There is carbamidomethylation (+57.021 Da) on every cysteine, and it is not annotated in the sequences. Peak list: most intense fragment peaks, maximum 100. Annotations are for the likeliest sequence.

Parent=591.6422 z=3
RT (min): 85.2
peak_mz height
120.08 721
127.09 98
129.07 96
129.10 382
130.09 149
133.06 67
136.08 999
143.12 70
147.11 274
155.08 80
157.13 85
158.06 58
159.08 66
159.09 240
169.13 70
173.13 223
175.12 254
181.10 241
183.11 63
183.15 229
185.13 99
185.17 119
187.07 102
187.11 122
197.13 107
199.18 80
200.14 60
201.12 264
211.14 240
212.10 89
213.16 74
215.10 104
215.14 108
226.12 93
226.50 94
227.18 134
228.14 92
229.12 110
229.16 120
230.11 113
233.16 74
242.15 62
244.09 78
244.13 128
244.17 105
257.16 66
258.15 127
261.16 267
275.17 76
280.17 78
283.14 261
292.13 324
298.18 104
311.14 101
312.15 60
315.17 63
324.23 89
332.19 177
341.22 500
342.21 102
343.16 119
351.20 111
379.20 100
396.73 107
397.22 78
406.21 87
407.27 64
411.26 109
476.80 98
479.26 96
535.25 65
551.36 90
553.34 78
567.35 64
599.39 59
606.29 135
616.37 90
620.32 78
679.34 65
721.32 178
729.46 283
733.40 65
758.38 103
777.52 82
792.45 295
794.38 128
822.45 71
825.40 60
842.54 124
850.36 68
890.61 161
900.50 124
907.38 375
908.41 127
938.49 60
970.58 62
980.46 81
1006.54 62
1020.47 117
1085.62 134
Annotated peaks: 147.11 [y1 +K]; 275.17 [y2 +Q]; 406.21 [y3 +M]; 535.25 [y4 +E]; 606.29 [y5 +A]; 721.32 [y6 +D]; 850.36 [y7 +E]; 907.38 [y8 +G]; 1020.47 [y9 +I]; 201.12 [b2 +IS]; 298.18 [b3 +P]; 411.26 [b4 +I]; 129.10 [y1-H2O]; 130.09 [y1-NH3]; 257.16 [y2-H2O]; 258.15 [y2-NH3]; 183.11 [b2-H2O]; 280.17 [b3-H2O]; 173.13 [a2]
Ranking:
#1 ISPILTQIGEDAEMQK (firm)
PTMs: none; Chemical formula: C76H129N19O27S; Precursor error: +1.2 ppm; Intensity explained: 21%; Cleavages seen: 12 of 15; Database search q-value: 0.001; Protein match: Eukaryotic translation initiation factor 3 subunit A (TIF32, A0ABP0D7U4); Protein positions: 447-462; Neutral mass: 1771.905 Da
Likely co-fragmented peptide: YQILLPLPPK/2 at m/z 591.37, with 244.17 [y2]; 292.13 [b2]; 341.22 [y3]; 551.36 [y5]; 777.52 [y7]; 890.61 [y8]

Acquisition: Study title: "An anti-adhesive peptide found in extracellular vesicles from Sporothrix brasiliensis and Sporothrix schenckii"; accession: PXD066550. Organism(s): Sporothrix sp. Cleavage enzyme: trypsin. Mass spectrometer: Orbitrap Exploris 480. Fragmentation method: HCD.